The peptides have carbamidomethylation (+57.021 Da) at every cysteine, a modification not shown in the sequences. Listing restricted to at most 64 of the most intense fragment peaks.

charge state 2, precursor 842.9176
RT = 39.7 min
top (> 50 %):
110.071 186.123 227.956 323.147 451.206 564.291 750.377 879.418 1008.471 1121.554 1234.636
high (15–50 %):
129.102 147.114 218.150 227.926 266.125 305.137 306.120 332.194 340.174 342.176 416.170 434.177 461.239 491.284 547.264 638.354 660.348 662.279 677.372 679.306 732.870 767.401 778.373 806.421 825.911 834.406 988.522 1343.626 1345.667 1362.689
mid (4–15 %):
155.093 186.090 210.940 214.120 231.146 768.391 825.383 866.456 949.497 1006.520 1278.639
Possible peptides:
1. ANHQLLETVW(diox)ENAK - 90%
Mods: dioxidation on W10 | Elemental formula: C73H113N21O25 | Monoisotopic mass: 1683.8216 Da | Explained intensity: 75% | Cleavages seen: 12 of 13 | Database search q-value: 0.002 | Precursor neutral mass: 1683.821 Da
Peak identities:
  147.114 y1
  218.150 y2
  332.194 y3
  461.239 y4
  679.306 y5
  778.373 y6
  879.418 y7
  1008.471 y8
  1121.554 y9
  1234.636 y10
  1362.689 y11
  750.377 y12^2+
  186.090 b2
  323.147 b3
  451.206 b4
  564.291 b5
  677.372 b6
  806.421 b7
  1006.520 b9
  129.102 y1-H2O
  662.279 y5-NH3
  1345.667 y11-NH3
  305.137 b3-H2O
  306.120 b3-NH3
  434.177 b4-NH3
  547.264 b5-NH3
  660.348 b6-NH3
  988.522 b9-H2O
  834.406 precursor-NH3^2+
  266.125 int(HQ)
  110.071 imm H

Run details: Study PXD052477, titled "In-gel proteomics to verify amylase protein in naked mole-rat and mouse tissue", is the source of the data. The study's record names Mus musculus and Heterocephalus glaber. Sample details: extract: in-gel tryptic digest. Proteins were digested with trypsin. Spectra were recorded on Orbitrap Exploris 480 using HCD fragmentation.